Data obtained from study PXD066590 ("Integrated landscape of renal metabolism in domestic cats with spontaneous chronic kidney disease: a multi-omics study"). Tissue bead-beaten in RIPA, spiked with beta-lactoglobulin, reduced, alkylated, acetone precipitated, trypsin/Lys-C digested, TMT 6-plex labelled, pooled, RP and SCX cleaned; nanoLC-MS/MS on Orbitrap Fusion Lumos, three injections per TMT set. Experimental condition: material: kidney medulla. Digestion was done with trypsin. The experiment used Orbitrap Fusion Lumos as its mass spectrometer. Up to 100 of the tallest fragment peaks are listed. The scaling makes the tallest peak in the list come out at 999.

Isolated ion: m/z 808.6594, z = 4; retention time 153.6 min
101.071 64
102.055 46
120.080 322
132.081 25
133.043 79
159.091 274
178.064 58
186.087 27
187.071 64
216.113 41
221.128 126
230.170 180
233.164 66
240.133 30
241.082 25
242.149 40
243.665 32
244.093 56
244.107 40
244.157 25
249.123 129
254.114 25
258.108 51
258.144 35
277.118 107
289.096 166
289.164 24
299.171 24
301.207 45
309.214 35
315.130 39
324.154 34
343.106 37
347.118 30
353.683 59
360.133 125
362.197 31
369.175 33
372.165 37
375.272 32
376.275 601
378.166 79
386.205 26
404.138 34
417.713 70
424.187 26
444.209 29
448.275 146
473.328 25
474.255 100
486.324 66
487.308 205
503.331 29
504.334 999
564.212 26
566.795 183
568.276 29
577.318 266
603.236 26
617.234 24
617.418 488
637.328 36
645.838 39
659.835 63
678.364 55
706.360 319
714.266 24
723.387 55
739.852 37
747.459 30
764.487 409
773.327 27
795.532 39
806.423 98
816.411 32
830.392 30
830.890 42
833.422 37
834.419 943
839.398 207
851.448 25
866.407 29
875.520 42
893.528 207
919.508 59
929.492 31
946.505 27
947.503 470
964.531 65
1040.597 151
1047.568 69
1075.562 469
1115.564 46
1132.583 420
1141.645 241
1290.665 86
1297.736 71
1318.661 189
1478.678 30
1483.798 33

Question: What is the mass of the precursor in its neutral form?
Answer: 3230.608 Da, found by subtracting 1.00728 from the m/z and multiplying the difference by 4.

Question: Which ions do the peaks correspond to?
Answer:
101.071,imm Q
102.055,imm E
120.080,imm F
133.043,imm C(cam)
159.091,imm W
186.087,internal QG
187.071,internal GE
216.113,internal GW-CO
221.128,internal TF-CO
230.170,cleaved tag
240.133,internal GVT-H2O
242.149,internal QL
244.093,internal GEG
244.107,internal GW
244.157,y2-NH3 2+
249.123,internal TF
258.108,internal EQ
258.144,internal GVT
277.118,internal FE
289.096,internal C[Carbamidomethyl]Q
299.171,internal LQG
301.207,b1
309.214,y3 2+
315.130,internal AGEG
347.118,internal WC[Carbamidomethyl]
360.133,internal C[Carbamidomethyl]QA
372.165,internal QGW
376.275,y1
378.166,internal TFE
404.138,internal GWC[Carbamidomethyl]
424.187,internal FEF
448.275,b2
486.324,y2-H2O
487.308,y2-NH3
504.334,y2
577.318,b3
617.418,y3
678.364,a4
706.360,b4
747.459,y4-NH3
764.487,y4
806.423,a5
816.411,b5-H2O
834.419,b5
875.520,y5-H2O
893.528,y5
919.508,a6
929.492,b6-H2O
947.503,b6
1040.597,y6
1047.568,a7
1075.562,b7
1115.564,b8-NH3
1132.583,b8
1141.645,y7
1290.665,a9
1297.736,y9
1318.661,b9
1483.798,y11

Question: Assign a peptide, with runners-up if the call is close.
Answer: [TMT6plex]-AFEEQLQGWC[Carbamidomethyl]QAAGEGVTFEFIQK[TMT6plex]
Probability correct: 99%

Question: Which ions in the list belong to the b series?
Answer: b1, b2, b3, b4, b5, b6, b7, b8 and b9.